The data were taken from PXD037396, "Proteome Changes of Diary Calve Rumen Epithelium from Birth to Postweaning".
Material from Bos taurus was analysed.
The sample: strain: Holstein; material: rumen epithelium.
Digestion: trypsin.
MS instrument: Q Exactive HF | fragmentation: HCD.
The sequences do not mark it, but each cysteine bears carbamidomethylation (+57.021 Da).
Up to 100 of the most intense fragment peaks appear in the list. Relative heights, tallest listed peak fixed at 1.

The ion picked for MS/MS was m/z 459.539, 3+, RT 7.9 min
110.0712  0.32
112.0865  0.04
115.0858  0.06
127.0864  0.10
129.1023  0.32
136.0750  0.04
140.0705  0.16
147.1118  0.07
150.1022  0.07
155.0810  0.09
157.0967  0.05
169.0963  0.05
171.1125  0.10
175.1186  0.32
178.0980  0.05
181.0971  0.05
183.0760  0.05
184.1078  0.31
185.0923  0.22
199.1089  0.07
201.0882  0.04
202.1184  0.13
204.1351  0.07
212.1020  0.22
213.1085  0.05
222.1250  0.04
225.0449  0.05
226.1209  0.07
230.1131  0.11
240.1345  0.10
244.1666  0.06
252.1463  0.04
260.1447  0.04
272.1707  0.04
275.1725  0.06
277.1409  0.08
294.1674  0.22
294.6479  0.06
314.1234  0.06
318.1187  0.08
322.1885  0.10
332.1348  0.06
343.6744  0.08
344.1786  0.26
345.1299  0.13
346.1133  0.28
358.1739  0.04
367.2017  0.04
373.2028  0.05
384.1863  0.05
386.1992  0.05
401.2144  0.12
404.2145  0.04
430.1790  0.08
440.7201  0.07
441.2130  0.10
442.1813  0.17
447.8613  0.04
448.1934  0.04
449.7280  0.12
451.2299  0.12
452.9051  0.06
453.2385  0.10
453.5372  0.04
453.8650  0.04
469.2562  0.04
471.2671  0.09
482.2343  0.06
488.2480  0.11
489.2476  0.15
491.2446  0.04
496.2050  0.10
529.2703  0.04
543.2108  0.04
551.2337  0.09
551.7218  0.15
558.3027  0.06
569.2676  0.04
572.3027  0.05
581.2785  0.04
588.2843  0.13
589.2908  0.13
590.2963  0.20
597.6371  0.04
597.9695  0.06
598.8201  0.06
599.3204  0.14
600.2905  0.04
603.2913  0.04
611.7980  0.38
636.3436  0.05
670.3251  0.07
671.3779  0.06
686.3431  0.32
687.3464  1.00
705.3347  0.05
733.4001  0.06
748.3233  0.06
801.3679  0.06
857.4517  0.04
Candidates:
  EKQDQCHEFR	confident
PTMs: only the fixed ones
Formula: C56H85N19O20S
Theoretical neutral mass: 1375.5939 Da
Share of listed intensity explained: 20%
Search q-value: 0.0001
From protein: SPINK5 protein (SPINK5, A6QQG1)
Position in protein: 844-853
Species: Bos taurus
Residues the ladder does not order: E1-Q3, D4-Q5
What each peak is: imm H at 110.0712; imm R-NH3 at 112.0865; y1+ at 175.1186; b3-NH3++ at 185.0923; y3++ at 226.1209; b2-H2O+ at 240.1345; y4++ at 294.6479; y2+ at 322.1885; b3+ at 386.1992; y6-NH3++ at 430.1790; y3+ at 451.2299; precursor-H2O+++ at 453.5372; precursor-NH3+++ at 453.8650; y7++ at 496.2050; y8-H2O++ at 551.2337; y8-NH3++ at 551.7218; y4+ at 588.2843; y5+ at 748.3233